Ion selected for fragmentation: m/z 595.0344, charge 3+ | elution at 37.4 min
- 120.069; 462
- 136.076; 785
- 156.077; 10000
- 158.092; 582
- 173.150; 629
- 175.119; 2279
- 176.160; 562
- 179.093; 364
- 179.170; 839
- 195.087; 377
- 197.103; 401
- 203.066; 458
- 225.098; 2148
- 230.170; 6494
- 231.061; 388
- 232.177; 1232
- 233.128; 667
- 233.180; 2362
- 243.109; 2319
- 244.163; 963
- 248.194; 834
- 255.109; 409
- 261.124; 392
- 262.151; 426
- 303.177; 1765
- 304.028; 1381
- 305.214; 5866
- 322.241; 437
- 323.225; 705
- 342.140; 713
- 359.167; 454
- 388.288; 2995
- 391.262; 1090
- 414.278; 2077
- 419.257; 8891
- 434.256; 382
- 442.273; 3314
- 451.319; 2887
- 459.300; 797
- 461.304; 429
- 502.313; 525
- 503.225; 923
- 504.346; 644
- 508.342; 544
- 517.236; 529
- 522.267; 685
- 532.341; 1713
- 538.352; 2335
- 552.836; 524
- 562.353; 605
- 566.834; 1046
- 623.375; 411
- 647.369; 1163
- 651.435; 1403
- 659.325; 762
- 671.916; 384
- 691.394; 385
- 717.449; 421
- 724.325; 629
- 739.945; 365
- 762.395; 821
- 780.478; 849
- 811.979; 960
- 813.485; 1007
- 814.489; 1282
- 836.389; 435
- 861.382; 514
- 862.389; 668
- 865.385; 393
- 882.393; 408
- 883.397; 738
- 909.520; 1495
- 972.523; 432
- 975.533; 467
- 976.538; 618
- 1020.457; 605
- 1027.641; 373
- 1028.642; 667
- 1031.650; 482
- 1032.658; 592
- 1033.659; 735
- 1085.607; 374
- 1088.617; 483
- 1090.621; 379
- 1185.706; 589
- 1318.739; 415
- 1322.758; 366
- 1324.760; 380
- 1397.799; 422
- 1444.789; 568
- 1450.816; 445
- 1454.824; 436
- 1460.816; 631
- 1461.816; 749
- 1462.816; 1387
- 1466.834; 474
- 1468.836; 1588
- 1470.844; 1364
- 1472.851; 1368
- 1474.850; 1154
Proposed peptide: (tmtpro)-HK(tmtpro)EELSK(tmtpro), 0.90
Calculated mass: 1782.0821 Da | Precursor mass error: -0.4 ppm | Cleavages seen: 6 of 6 | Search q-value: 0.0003 | Source protein: NADPH-dependent 3-keto-steroid reductase Hsd3b5 (Hsd3b5, P27364) | Species: Rattus norvegicus | Observed mass: 1782.081 Da | Stretches of unproven order: none
Ions assigned: intact tag (305.214), a1 (414.278), b1 (442.273), y1 (451.319), b3++ (502.313), y2 (538.352), b4++ (566.834), b5++ (623.375), y3 (651.435), y4 (780.478), y5 (909.520)

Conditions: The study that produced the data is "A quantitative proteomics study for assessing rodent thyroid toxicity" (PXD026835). Organism of origin: Rattus norvegicus. Sample details: strain: Wistar (RjHan:WI), male; material: liver; fraction: 2. The digest was prepared with trypsin. The spectra come from Q Exactive HF, and fragmentation was by HCD.